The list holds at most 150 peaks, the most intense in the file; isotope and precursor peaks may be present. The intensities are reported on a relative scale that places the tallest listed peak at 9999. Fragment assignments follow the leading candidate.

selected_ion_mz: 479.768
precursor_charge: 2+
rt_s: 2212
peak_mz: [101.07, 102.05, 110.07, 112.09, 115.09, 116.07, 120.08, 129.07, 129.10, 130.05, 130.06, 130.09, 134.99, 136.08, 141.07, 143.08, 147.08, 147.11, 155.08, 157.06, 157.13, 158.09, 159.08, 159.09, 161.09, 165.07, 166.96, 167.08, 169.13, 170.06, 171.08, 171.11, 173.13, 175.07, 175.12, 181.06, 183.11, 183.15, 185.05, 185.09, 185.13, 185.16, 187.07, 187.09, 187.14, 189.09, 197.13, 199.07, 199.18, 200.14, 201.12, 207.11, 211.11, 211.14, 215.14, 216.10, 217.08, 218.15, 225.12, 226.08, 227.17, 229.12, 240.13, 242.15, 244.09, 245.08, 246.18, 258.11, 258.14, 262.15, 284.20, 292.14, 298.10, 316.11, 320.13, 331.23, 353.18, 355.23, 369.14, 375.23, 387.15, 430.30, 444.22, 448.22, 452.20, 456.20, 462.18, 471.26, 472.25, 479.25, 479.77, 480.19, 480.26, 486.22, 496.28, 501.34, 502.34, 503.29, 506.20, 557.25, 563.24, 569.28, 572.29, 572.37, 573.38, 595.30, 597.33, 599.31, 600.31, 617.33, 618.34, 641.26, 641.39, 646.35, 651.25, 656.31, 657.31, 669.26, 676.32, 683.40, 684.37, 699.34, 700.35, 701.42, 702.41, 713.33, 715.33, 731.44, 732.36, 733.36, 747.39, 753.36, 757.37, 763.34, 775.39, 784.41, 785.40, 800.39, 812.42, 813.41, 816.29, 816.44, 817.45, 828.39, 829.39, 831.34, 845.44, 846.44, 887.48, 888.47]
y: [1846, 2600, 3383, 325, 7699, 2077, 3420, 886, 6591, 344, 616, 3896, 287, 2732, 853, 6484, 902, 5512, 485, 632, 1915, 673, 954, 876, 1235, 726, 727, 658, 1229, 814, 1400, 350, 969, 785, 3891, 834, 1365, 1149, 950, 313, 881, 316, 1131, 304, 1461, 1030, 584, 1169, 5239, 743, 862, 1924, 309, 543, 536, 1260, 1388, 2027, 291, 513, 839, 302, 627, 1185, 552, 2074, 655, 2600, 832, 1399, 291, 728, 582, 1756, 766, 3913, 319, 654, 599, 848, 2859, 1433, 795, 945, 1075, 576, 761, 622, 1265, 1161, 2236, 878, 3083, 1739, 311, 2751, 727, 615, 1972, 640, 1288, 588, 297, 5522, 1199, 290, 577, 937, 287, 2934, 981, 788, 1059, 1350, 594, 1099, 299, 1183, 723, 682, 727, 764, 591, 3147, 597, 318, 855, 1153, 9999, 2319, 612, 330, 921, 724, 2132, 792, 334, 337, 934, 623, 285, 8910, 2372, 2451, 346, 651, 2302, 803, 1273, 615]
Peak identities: 147.11 (y1+), 218.15 (y2+), 331.23 (y3+), 430.30 (y4+), 501.34 (y5+), 572.37 (y6+), 701.42 (y7+), 816.44 (y8+), 887.48 (y9+), 143.08 (b2+), 258.11 (b3+), 387.15 (b4+), 812.42 (b9+), 129.10 (y1-H2O+), 130.09 (y1-NH3+), 200.14 (y2-H2O+), 201.12 (y2-NH3+), 683.40 (y7-H2O+), 369.14 (b4-H2O+), 115.09 (a2+), 242.15 (internal AAV), 284.20 (internal AVL), 298.10 (internal ADE-H2O), 316.11 (internal ADE), 355.23 (internal AAVL), 102.05 (immonium E), 502.34 (y5+ M+1), 817.45 (y8+ M+1)
Call: AADEAAVLAK, 90%
Modifications: none | Formula: C41H71N11O15 | Matched intensity: 37% | Observed mass: 957.521 Da

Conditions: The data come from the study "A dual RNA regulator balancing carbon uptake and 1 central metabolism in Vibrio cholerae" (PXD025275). The sample material stems from Vibrio cholerae O1 biovar El Tor str. N16961. Sample conditions: material: cell lysate immunoprecipitate; genotype: wild type with SPA-tagged vcdP over-expression plasmid; treatment: anti-FLAG pull-down; medium: LB; time: mid-log phase. Proteins were digested with trypsin. Acquired on Q Exactive Plus with HCD.